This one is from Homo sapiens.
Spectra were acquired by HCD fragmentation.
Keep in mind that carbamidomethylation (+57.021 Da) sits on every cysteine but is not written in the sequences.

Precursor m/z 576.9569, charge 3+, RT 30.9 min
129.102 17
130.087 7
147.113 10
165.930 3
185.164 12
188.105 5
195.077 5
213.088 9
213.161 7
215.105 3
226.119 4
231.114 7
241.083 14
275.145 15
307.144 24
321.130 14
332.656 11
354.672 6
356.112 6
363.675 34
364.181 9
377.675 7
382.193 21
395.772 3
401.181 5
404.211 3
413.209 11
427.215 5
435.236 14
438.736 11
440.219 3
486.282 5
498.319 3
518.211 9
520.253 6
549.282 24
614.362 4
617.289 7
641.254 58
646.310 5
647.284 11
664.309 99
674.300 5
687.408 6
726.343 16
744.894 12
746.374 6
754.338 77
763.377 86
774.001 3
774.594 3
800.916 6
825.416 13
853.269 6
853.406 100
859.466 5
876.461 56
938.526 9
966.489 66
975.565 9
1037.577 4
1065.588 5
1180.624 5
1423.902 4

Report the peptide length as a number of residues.
Peptide length = 14 residues.

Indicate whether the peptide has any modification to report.
Yes. Reportable: cyclisation to pyroglutamate on the N-terminus.

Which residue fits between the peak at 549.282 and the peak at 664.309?
Gap 115.027: aspartate (D), residue mass 115.027.

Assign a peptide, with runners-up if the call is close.
[Gln->pyro-Glu]-QEDERIVLVDNKCK, probability 99%

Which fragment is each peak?
129.102 y1-H2O, 130.087 y1-NH3, 147.113 y1, 185.164 internal IV-CO, 213.088 a2, 213.161 internal IV, 241.083 b2, 275.145 y4(2+), 307.144 y2, 321.130 b5(2+), 332.656 y5(2+), 356.112 b3, 377.675 b6(2+), 382.193 y6(2+), 401.181 internal DER, 435.236 y3, 438.736 y7(2+), 549.282 y4, 641.254 b5, 647.284 y5-NH3, 664.309 y5, 726.343 a6, 744.894 y12(2+), 754.338 b6, 763.377 y6, 825.416 a7, 853.406 b7, 876.461 y7, 966.489 b8

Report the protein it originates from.
Immunoglobulin J chain (JCHAIN, P01591), residues 23 to 36.